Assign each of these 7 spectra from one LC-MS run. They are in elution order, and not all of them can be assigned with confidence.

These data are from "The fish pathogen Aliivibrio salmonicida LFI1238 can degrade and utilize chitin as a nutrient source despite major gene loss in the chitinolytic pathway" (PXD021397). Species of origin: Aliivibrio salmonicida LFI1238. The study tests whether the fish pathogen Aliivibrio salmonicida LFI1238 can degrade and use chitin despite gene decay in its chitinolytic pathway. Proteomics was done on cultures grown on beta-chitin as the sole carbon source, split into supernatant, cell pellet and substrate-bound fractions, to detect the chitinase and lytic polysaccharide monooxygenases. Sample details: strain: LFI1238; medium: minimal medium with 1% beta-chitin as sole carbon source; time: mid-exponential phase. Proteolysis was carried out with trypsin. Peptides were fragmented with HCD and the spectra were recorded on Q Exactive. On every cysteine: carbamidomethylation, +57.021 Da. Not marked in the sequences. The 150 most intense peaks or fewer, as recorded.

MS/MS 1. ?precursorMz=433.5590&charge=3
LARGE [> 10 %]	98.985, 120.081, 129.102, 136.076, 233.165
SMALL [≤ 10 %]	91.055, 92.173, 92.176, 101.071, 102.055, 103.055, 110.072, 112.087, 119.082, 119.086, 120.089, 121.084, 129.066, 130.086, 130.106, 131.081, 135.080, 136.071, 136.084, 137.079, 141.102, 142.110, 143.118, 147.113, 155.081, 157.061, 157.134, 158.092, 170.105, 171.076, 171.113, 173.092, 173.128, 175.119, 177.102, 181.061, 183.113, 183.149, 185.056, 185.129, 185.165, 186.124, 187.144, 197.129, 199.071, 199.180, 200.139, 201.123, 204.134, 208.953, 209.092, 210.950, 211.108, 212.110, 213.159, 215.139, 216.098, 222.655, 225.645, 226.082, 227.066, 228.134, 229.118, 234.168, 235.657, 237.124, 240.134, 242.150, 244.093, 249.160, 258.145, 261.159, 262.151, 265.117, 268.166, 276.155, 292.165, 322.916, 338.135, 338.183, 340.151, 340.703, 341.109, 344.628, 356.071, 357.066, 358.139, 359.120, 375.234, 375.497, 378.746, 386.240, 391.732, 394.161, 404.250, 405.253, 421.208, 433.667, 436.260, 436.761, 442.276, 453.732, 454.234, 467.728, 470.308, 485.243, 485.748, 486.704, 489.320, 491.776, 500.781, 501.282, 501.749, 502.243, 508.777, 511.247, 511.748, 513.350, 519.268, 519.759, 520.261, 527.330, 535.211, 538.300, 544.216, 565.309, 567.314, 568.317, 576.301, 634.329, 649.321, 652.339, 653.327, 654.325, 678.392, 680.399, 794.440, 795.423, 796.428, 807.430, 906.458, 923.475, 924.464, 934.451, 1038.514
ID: FLNEN(+0.98)LYKEK
Posterior probability: 0.98
Lower-ranked matches: none found
Modifications: deamidation on N5
Molecular formula: C60H91N13O19
Mass error: -0.2 ppm
Share of listed intensity explained: 59%
Backbone bonds with an ion: 9 of 9
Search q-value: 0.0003
Source protein: Exported protein, putative phage protein (VSAL_I1922, B6EGM7)
Protein positions: 317-326
Identified fragments: [(147.113, "y1"), (276.155, "y2"), (404.250, "y3"), (567.314, "y4"), (680.399, "y5"), (340.703, "y5++"), (795.423, "y6"), (924.464, "y7"), (1038.514, "y8"), (519.759, "y8++"), (576.301, "y9++"), (261.159, "b2"), (129.102, "y1-H2O"), (130.086, "y1-NH3"), (258.145, "y2-H2O"), (386.240, "y3-H2O"), (906.458, "y7-H2O"), (453.732, "y7-H2O++"), (511.247, "y8-NH3++"), (233.165, "a2"), (200.139, "internal LN-CO"), (201.123, "internal N(+0.98)L-CO"), (216.098, "internal NE-CO"), (226.082, "internal NE-H2O"), (228.134, "internal LN"), (229.118, "internal N(+0.98)L"), (244.093, "internal NE"), (292.165, "internal YK"), (341.109, "internal NEN(+0.98)-H2O"), (359.120, "internal NEN(+0.98)"), (421.208, "internal YKE"), (102.055, "Imm-E"), (120.081, "Imm-F"), (136.076, "Imm-Y"), (121.084, "Imm-F M+1"), (130.106, "y1-H2O M+1"), (137.079, "Imm-Y M+1"), (234.168, "a2 M+1"), (405.253, "y3 M+1"), (454.234, "y7-H2O++ M+1"), (520.261, "y8++ M+1"), (568.317, "y4 M+1"), (796.428, "y6 M+1")]

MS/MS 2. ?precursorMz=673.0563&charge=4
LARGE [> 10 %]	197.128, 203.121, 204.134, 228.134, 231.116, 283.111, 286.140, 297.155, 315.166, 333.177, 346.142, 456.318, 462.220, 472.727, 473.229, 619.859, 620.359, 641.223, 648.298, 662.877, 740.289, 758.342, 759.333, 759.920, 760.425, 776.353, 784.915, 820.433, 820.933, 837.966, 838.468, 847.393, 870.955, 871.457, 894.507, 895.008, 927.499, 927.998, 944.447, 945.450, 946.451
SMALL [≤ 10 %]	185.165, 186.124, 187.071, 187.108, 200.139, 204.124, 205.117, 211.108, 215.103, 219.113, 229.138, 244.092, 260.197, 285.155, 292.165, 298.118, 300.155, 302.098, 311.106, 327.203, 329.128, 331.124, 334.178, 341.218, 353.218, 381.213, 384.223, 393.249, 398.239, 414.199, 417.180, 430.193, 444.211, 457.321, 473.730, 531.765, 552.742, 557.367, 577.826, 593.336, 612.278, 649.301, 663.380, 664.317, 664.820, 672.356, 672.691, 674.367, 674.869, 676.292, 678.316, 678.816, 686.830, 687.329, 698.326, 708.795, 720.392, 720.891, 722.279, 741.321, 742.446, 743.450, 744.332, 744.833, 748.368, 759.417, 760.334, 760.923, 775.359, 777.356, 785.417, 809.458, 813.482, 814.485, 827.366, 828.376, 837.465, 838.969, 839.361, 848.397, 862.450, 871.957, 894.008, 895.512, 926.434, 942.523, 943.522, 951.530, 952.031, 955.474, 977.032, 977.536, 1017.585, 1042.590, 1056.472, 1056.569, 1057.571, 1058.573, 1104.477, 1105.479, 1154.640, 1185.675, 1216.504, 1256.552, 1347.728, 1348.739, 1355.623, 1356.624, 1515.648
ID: MVDALNFHEKN(+0.98)GEVCPAQWEEGK
Posterior probability: 0.75
Lower-ranked matches: MVDALN(+0.98)FHEKNGEVCPAQWEEGK (0.15)
Source protein: Thioredoxin peroxidase (VSAL_I2441, B6EK71)
Protein positions: 157-179
Identified fragments (best match): [(204.134, "y2"), (333.177, "y3"), (462.220, "y4"), (648.298, "y5"), (776.353, "y6"), (847.393, "y7"), (944.447, "y8"), (472.727, "y8++"), (1104.477, "y9"), (552.742, "y9++"), (758.342, "y19+++"), (231.116, "b2"), (346.142, "b3"), (417.180, "b4"), (186.124, "y2-H2O"), (187.108, "y2-NH3"), (315.166, "y3-H2O"), (444.211, "y4-H2O"), (759.333, "y6-NH3"), (926.434, "y8-H2O"), (203.121, "a2"), (286.140, "internal VDA"), (297.155, "internal PAQ"), (300.155, "internal DAL"), (302.098, "internal N(+0.98)GE"), (329.128, "internal CPA"), (414.199, "internal DALN"), (430.193, "internal EKN(+0.98)G"), (612.278, "internal PAQWE"), (741.321, "internal PAQWEE"), (204.124, "a2 M+1"), (334.178, "y3 M+1"), (473.229, "y8++ M+1"), (473.730, "y8++ M+2"), (649.301, "y5 M+1"), (760.334, "y6-NH3 M+1"), (777.356, "y6 M+1"), (848.397, "y7 M+1"), (945.450, "y8 M+1"), (946.451, "y8 M+2"), (1105.479, "y9 M+1")]

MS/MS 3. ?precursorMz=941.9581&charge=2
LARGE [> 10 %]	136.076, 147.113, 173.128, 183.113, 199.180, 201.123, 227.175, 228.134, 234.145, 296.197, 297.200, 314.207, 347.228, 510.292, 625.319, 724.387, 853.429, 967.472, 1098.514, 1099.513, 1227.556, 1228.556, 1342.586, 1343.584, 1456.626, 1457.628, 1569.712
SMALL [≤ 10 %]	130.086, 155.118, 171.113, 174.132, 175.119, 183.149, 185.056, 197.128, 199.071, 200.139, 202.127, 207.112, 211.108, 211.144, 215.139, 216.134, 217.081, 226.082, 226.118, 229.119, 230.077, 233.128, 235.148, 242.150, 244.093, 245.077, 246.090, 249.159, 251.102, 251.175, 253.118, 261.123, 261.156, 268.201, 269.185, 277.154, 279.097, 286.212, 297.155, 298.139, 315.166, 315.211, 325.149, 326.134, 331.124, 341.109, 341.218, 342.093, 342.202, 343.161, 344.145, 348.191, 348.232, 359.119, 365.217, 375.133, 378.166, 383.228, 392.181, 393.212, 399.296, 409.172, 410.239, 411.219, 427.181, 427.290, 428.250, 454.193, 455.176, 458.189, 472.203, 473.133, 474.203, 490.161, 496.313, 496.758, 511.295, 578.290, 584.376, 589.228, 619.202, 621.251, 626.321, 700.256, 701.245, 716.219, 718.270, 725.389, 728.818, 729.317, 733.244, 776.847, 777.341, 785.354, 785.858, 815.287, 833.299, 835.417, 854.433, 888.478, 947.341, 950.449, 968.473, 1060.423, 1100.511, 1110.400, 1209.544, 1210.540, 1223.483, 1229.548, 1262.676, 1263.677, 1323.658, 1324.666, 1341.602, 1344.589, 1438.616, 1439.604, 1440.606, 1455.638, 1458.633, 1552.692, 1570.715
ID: ISILNN(+0.98)EMNEVDYISK
Posterior probability: 0.95
Lower-ranked matches: none found
Modifications: deamidation on N6
Molecular formula: C81H131N19O30S
Mass error: -0.7 ppm
Share of listed intensity explained: 82%
Backbone bonds with an ion: 14 of 15
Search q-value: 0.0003
Source protein: Exported protein, putative phage protein (VSAL_I1922, B6EGM7)
Protein positions: 263-278
Identified fragments: [(147.113, "y1"), (234.145, "y2"), (347.228, "y3"), (510.292, "y4"), (625.319, "y5"), (724.387, "y6"), (853.429, "y7"), (967.472, "y8"), (1098.514, "y9"), (1227.556, "y10"), (1342.586, "y11"), (1456.626, "y12"), (728.818, "y12++"), (1569.712, "y13"), (785.354, "y13++"), (201.123, "b2"), (314.207, "b3"), (427.290, "b4"), (130.086, "y1-NH3"), (216.134, "y2-H2O"), (835.417, "y7-H2O"), (950.449, "y8-NH3"), (1209.544, "y10-H2O"), (1438.616, "y12-H2O"), (1439.604, "y12-NH3"), (1552.692, "y13-NH3"), (776.847, "y13-NH3++"), (183.113, "b2-H2O"), (296.197, "b3-H2O"), (173.128, "a2"), (286.212, "a3"), (399.296, "a4"), (199.180, "internal IL-CO"), (200.139, "internal LN-CO"), (211.108, "internal EV-H2O"), (217.081, "internal N(+0.98)E-CO"), (226.082, "internal NE-H2O"), (227.175, "internal IL"), (228.134, "internal LN"), (229.119, "internal EV"), (230.077, "internal NN(+0.98)"), (244.093, "internal NE"), (245.077, "internal N(+0.98)E"), (246.090, "internal MN"), (249.159, "internal YI-CO"), (251.102, "internal DY-CO"), (277.154, "internal YI"), (279.097, "internal DY"), (326.134, "internal EVD-H2O"), (341.109, "internal NN(+0.98)E-H2O"), (341.218, "internal ILN"), (343.161, "internal LNN(+0.98)"), (344.145, "internal EVD"), (359.119, "internal NN(+0.98)E"), (375.133, "internal EMN"), (378.166, "internal VDY"), (392.181, "internal DYI"), (428.250, "internal SILN"), (458.189, "internal NEVD"), (472.203, "internal LNN(+0.98)E"), (474.203, "internal MNEV"), (490.161, "internal NN(+0.98)EM"), (136.076, "Imm-Y"), (174.132, "a2 M+1"), (202.127, "b2 M+1"), (235.148, "y2 M+1"), (297.200, "b3-H2O M+1"), (315.211, "b3 M+1"), (348.232, "y3 M+1"), (511.295, "y4 M+1"), (626.321, "y5 M+1"), (725.389, "y6 M+1"), (729.317, "y12++ M+1"), (785.858, "y13++ M+1"), (854.433, "y7 M+1"), (968.473, "y8 M+1"), (1099.513, "y9 M+1"), (1100.511, "y9 M+2"), (1210.540, "y10-H2O M+1"), (1228.556, "y10 M+1"), (1343.584, "y11 M+1"), (1344.589, "y11 M+2"), (1440.606, "y12-NH3 M+1"), (1457.628, "y12 M+1"), (1458.633, "y12 M+2"), (1570.715, "y13 M+1")]

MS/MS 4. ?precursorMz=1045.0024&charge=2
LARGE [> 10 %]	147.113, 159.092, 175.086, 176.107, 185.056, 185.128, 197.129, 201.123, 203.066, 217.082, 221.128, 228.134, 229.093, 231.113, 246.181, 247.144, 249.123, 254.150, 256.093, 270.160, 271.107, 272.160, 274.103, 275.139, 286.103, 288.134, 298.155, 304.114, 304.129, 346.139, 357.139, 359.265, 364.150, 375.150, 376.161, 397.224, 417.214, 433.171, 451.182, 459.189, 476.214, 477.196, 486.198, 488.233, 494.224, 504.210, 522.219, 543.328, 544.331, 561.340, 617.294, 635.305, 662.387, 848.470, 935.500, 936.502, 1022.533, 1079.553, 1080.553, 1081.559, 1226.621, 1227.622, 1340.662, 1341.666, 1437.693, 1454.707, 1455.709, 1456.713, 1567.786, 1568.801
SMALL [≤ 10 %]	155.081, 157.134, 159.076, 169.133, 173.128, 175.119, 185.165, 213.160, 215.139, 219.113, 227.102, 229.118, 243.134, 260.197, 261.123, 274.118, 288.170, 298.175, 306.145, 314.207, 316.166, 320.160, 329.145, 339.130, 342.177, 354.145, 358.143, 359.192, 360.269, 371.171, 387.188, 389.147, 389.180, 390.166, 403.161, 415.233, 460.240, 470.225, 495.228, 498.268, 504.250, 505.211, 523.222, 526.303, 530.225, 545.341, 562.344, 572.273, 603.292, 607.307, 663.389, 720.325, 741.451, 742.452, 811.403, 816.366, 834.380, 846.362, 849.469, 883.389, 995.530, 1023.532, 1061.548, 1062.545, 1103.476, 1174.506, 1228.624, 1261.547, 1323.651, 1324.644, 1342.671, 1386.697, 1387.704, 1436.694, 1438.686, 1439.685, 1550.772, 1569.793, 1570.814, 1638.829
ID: FTDSAINNFGSSWTW(+15.99)LVK
Posterior probability: 0.90
Lower-ranked matches: none found
Modifications: oxidation on W15
Molecular formula: C97H137N23O29
Mass error: -2.4 ppm
Share of listed intensity explained: 70%
Backbone bonds with an ion: 16 of 17
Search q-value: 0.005
Source protein: Superoxide dismutase (sodB, B6ENP9)
Protein positions: 111-128
Identified fragments: [(147.113, "y1"), (246.181, "y2"), (359.265, "y3"), (561.340, "y4"), (662.387, "y5"), (848.470, "y6"), (935.500, "y7"), (1022.533, "y8"), (1079.553, "y9"), (1226.621, "y10"), (1340.662, "y11"), (1454.707, "y12"), (1567.786, "y13"), (1638.829, "y14"), (249.123, "b2"), (364.150, "b3"), (451.182, "b4"), (522.219, "b5"), (635.305, "b6"), (543.328, "y4-H2O"), (1061.548, "y9-H2O"), (1436.694, "y12-H2O"), (1550.772, "y13-NH3"), (811.403, "y14-NH3++"), (231.113, "b2-H2O"), (346.139, "b3-H2O"), (433.171, "b4-H2O"), (504.210, "b5-H2O"), (617.294, "b6-H2O"), (846.362, "b8-NH3"), (221.128, "a2"), (494.224, "a5"), (607.307, "a6"), (157.134, "internal AI-CO"), (159.076, "internal SA"), (185.056, "internal DS-H2O"), (185.128, "internal AI"), (185.165, "internal LV-CO"), (203.066, "internal DS"), (213.160, "internal LV"), (217.082, "internal TD"), (228.134, "internal IN"), (229.093, "internal NN"), (254.150, "internal SAI-H2O"), (256.093, "internal DSA-H2O"), (272.160, "internal SAI"), (274.103, "internal DSA"), (274.118, "internal SW"), (286.103, "internal TDS-H2O"), (288.134, "internal WT"), (288.170, "internal W(+15.99)L-CO"), (304.114, "internal TDS"), (304.129, "internal TW(+15.99)"), (316.166, "internal W(+15.99)L"), (342.177, "internal INN"), (375.150, "internal TDSA"), (376.161, "internal NNF"), (387.188, "internal DSAI"), (415.233, "internal W(+15.99)LV"), (417.214, "internal TW(+15.99)L"), (603.292, "internal WTW(+15.99)L"), (159.092, "Imm-W"), (360.269, "y3 M+1"), (495.228, "a5 M+1"), (505.211, "b5-H2O M+1"), (523.222, "b5 M+1"), (544.331, "y4-H2O M+1"), (562.344, "y4 M+1"), (663.389, "y5 M+1"), (849.469, "y6 M+1"), (936.502, "y7 M+1"), (1023.532, "y8 M+1"), (1062.545, "y9-H2O M+1"), (1080.553, "y9 M+1"), (1081.559, "y9 M+2"), (1227.622, "y10 M+1"), (1228.624, "y10 M+2"), (1341.666, "y11 M+1"), (1342.671, "y11 M+2"), (1455.709, "y12 M+1"), (1456.713, "y12 M+2"), (1568.801, "y13 M+1"), (1569.793, "y13 M+2")]

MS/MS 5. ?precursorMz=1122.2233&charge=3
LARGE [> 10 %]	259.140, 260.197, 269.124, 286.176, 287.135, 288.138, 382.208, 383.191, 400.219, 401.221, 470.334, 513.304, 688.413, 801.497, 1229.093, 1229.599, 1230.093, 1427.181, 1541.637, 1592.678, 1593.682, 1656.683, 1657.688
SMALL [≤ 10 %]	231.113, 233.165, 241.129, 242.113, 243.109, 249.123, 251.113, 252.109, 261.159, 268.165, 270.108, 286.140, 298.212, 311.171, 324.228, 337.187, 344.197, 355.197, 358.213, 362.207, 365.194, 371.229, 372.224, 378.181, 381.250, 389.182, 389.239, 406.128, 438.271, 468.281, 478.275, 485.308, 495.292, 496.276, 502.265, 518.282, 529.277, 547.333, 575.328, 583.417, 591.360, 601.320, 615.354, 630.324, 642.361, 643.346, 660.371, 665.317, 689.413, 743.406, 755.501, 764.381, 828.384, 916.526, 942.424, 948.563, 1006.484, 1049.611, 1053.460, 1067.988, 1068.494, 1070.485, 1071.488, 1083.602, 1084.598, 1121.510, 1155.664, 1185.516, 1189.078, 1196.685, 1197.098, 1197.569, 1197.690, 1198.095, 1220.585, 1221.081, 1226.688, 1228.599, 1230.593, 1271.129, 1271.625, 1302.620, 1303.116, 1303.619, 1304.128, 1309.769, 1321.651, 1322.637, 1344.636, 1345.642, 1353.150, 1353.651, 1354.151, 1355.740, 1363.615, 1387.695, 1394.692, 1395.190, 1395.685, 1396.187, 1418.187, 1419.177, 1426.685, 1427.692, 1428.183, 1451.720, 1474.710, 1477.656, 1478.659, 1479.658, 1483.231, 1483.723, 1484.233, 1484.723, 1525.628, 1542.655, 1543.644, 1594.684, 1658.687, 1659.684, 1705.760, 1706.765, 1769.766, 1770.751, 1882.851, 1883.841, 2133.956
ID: NTALLFTFPLINHLIN(+0.98)NNQDQNYM(+15.99)EEIK
Posterior probability: 0.50
Lower-ranked matches: NTALLFTFPLINHLINN(+0.98)NQDQNYM(+15.99)EEIK (0.20); NTALLFTFPLINHLINNN(+0.98)QDQNYM(+15.99)EEIK (0.15); NTALLFTFPLINHLINNNQ(+0.98)DQNYM(+15.99)EEIK (0.10)
The site of the modification is ambiguous.
Source protein: Exported protein, putative phage protein (VSAL_I1922, B6EGM7)
Protein positions: 327-354
Identified fragments (best match): [(260.197, "y2"), (389.239, "y3"), (518.282, "y4"), (665.317, "y5"), (828.384, "y6"), (942.424, "y7"), (1070.485, "y8"), (1185.516, "y9"), (1656.683, "y13"), (1769.766, "y14"), (1882.851, "y15"), (2133.956, "y17"), (1229.093, "y20++"), (1302.620, "y21++"), (1353.150, "y22++"), (1426.685, "y23++"), (1483.231, "y24++"), (287.135, "b3"), (400.219, "b4"), (513.304, "b5"), (660.371, "b6"), (371.229, "y3-H2O"), (601.320, "y5-CH4SO"), (764.381, "y6-CH4SO"), (1006.484, "y8-CH4SO"), (1053.460, "y8-NH3"), (1121.510, "y9-CH4SO"), (1363.615, "y11-CH4SO"), (1477.656, "y12-CH4SO"), (1592.678, "y13-CH4SO"), (1705.760, "y14-CH4SO"), (1197.098, "y20-CH4SO++"), (1220.585, "y20-NH3++"), (1344.636, "y22-NH3++"), (1394.692, "y23-CH4SO++"), (1474.710, "y24-NH3++"), (269.124, "b3-H2O"), (270.108, "b3-NH3"), (382.208, "b4-H2O"), (383.191, "b4-NH3"), (495.292, "b5-H2O"), (496.276, "b5-NH3"), (642.361, "b6-H2O"), (643.346, "b6-NH3"), (743.406, "b7-H2O"), (259.140, "a3"), (372.224, "a4"), (485.308, "a5"), (231.113, "internal FT-H2O"), (233.165, "internal LF-CO"), (243.109, "internal NQ"), (249.123, "internal FT"), (252.109, "internal NH"), (261.159, "internal LF"), (268.165, "internal TAL-H2O"), (286.176, "internal TAL"), (298.212, "internal ALL"), (324.228, "internal PLI"), (344.197, "internal LFT-H2O"), (358.213, "internal FPL"), (362.207, "internal LFT"), (365.194, "internal INH"), (406.128, "internal M(+15.99)EE"), (438.271, "internal PLIN"), (478.275, "internal LINH"), (575.328, "internal PLINH"), (688.413, "internal PLINHL"), (288.138, "b3 M+1"), (401.221, "b4 M+1"), (689.413, "internal PLINHL M+1"), (1071.488, "y8 M+1"), (1221.081, "y20-NH3++ M+1"), (1229.599, "y20++ M+1"), (1230.093, "y20++ M+2"), (1230.593, "y20++ M+3"), (1303.116, "y21++ M+1"), (1303.619, "y21++ M+2"), (1304.128, "y21++ M+3"), (1353.651, "y22++ M+1"), (1354.151, "y22++ M+2"), (1395.190, "y23-CH4SO++ M+1"), (1395.685, "y23-CH4SO++ M+2"), (1396.187, "y23-CH4SO++ M+3"), (1427.181, "y23++ M+1"), (1427.692, "y23++ M+2"), (1428.183, "y23++ M+3"), (1478.659, "y12-CH4SO M+1"), (1479.658, "y12-CH4SO M+2"), (1483.723, "y24++ M+1"), (1484.233, "y24++ M+2"), (1484.723, "y24++ M+3"), (1593.682, "y13-CH4SO M+1"), (1594.684, "y13-CH4SO M+2"), (1657.688, "y13 M+1"), (1658.687, "y13 M+2"), (1659.684, "y13 M+3"), (1706.765, "y14-CH4SO M+1"), (1883.841, "y15 M+1")]

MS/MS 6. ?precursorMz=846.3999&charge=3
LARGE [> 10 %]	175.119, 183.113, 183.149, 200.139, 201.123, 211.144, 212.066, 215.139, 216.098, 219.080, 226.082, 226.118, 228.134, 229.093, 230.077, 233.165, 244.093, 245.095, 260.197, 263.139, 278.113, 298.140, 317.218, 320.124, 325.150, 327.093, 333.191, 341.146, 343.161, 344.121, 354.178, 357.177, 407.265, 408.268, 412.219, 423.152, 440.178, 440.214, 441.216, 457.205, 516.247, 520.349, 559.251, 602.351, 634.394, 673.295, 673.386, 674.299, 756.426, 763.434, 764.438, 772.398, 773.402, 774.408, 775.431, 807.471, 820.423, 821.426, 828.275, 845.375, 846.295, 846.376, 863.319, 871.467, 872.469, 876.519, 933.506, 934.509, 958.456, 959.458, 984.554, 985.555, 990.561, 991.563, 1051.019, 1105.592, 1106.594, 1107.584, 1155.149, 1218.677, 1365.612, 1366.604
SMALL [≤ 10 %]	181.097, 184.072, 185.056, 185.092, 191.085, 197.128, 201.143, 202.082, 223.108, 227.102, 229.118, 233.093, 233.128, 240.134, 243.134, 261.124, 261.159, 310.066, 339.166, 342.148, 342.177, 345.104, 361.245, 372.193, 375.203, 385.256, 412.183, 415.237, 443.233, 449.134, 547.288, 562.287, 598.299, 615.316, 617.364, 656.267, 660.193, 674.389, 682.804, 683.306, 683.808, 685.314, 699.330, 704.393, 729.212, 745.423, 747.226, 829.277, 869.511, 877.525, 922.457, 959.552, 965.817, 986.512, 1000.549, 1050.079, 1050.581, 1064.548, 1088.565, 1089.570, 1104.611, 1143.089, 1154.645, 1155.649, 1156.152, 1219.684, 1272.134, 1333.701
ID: MSDDNNSVLNNDIN(+0.98)NIENIFIK
Posterior probability: 0.95
Lower-ranked matches: none found
Modifications: deamidation on N14
Molecular formula: C106H169N29O41S
Mass error: +1.1 ppm
Share of listed intensity explained: 28%
Backbone bonds with an ion: 13 of 21
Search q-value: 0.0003
Source protein: Exported protein, putative phage protein (VSAL_I1922, B6EGM7)
Protein positions: 79-100
Identified fragments: [(260.197, "y2"), (407.265, "y3"), (520.349, "y4"), (634.394, "y5"), (763.434, "y6"), (876.519, "y7"), (990.561, "y8"), (1105.592, "y9"), (1218.677, "y10"), (1333.701, "y11"), (219.080, "b2"), (449.134, "b4"), (863.319, "b8"), (617.364, "y5-NH3"), (745.423, "y6-H2O"), (1088.565, "y9-NH3"), (660.193, "b6-NH3"), (747.226, "b7-NH3"), (191.085, "a2"), (339.166, "internal NIE-H2O"), (342.177, "internal LNN"), (343.161, "internal NDI"), (344.121, "internal DNN"), (345.104, "internal DDN"), (357.177, "internal NIE"), (375.203, "internal NIF"), (457.205, "internal LNND"), (408.268, "y3 M+1"), (764.438, "y6 M+1"), (877.525, "y7 M+1"), (991.563, "y8 M+1"), (1089.570, "y9-NH3 M+1"), (1106.594, "y9 M+1"), (1219.684, "y10 M+1")]

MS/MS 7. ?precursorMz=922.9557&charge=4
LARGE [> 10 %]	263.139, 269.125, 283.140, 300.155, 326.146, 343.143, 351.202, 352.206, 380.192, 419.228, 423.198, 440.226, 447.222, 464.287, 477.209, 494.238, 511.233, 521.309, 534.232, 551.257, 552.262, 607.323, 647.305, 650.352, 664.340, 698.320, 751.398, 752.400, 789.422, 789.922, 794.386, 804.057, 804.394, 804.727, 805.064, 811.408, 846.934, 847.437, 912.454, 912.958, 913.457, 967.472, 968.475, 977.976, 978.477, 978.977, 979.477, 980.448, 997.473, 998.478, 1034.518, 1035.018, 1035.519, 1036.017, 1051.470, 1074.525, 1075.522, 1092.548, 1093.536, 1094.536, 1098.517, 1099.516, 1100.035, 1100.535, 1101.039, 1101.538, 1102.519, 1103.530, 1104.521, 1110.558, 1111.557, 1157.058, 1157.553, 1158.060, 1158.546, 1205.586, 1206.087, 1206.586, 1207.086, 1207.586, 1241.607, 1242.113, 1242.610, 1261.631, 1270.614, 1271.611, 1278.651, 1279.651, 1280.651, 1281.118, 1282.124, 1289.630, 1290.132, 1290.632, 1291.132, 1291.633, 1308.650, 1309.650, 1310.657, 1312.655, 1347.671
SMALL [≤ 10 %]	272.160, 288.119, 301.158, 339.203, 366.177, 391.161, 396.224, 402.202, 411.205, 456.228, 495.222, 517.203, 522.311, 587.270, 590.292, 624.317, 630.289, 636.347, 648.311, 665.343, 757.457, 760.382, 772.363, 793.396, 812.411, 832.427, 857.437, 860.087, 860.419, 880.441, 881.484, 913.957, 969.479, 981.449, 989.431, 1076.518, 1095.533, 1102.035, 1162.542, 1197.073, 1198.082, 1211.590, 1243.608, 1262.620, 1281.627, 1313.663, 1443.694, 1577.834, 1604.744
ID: GELFGPNGPQLPAPNMLMMDRIPLMSETEGLFGK isolated at M+1
Posterior probability: 0.99
Lower-ranked matches: none found
Modifications: none
Molecular formula: C163H259N41O48S4
Share of listed intensity explained: 78%
Backbone bonds with an ion: 23 of 33
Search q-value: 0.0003
Source protein: 3-hydroxydecanoyl-[acyl-carrier-protein] dehydratase (fabA, B6ELS3)
Protein positions: 19-52
Identified fragments: [(351.202, "y3"), (464.287, "y4"), (521.309, "y5"), (650.352, "y6"), (751.398, "y7"), (880.441, "y8"), (967.472, "y9"), (1098.517, "y10"), (1211.590, "y11"), (1308.650, "y12"), (1577.834, "y14"), (789.422, "y14++"), (846.934, "y15++"), (912.454, "y16++"), (977.976, "y17++"), (1034.518, "y18++"), (1100.035, "y19++"), (1157.058, "y20++"), (1205.586, "y21++"), (804.057, "y21+++"), (1289.630, "y23++"), (860.087, "y23+++"), (300.155, "b3"), (447.222, "b4"), (772.363, "b8"), (997.473, "b10"), (1110.558, "b11"), (1278.651, "b13"), (1281.118, "y23-NH3++"), (698.320, "b7-NH3"), (980.448, "b10-NH3"), (1092.548, "b11-H2O"), (1093.536, "b11-NH3"), (1261.631, "b13-NH3"), (272.160, "a3"), (419.228, "a4"), (969.479, "a10"), (269.125, "internal GPN"), (283.140, "internal GPQ"), (288.119, "internal TEG"), (326.146, "internal GPNG"), (339.203, "internal PQL"), (343.143, "internal PNM"), (366.177, "internal PNGP"), (380.192, "internal PAPN"), (396.224, "internal GPQL"), (456.228, "internal PNML"), (494.238, "internal PNGPQ"), (511.233, "internal PAPNM"), (587.270, "internal PNMLM"), (607.323, "internal PNGPQL"), (624.317, "internal PAPNML"), (301.158, "b3 M+1"), (352.206, "y3 M+1"), (522.311, "y5 M+1"), (752.400, "y7 M+1"), (789.922, "y14++ M+1"), (804.394, "y21+++ M+1"), (804.727, "y21+++ M+2"), (805.064, "y21+++ M+3"), (847.437, "y15++ M+1"), (860.419, "y23+++ M+1"), (912.958, "y16++ M+1"), (913.457, "y16++ M+2"), (913.957, "y16++ M+3"), (968.475, "y9 M+1"), (978.477, "y17++ M+1"), (978.977, "y17++ M+2"), (979.477, "y17++ M+3"), (981.449, "b10-NH3 M+1"), (998.478, "b10 M+1"), (1035.018, "y18++ M+1"), (1035.519, "y18++ M+2"), (1036.017, "y18++ M+3"), (1094.536, "b11-NH3 M+1"), (1095.533, "b11-NH3 M+2"), (1099.516, "y10 M+1"), (1100.535, "y19++ M+1"), (1101.039, "y19++ M+2"), (1101.538, "y19++ M+3"), (1111.557, "b11 M+1"), (1157.553, "y20++ M+1"), (1158.060, "y20++ M+2"), (1206.087, "y21++ M+1"), (1206.586, "y21++ M+2"), (1207.086, "y21++ M+3"), (1279.651, "b13 M+1"), (1280.651, "b13 M+2"), (1281.627, "y23-NH3++ M+1"), (1282.124, "y23-NH3++ M+2"), (1290.132, "y23++ M+1"), (1290.632, "y23++ M+2"), (1291.132, "y23++ M+3"), (1309.650, "y12 M+1"), (1310.657, "y12 M+2")]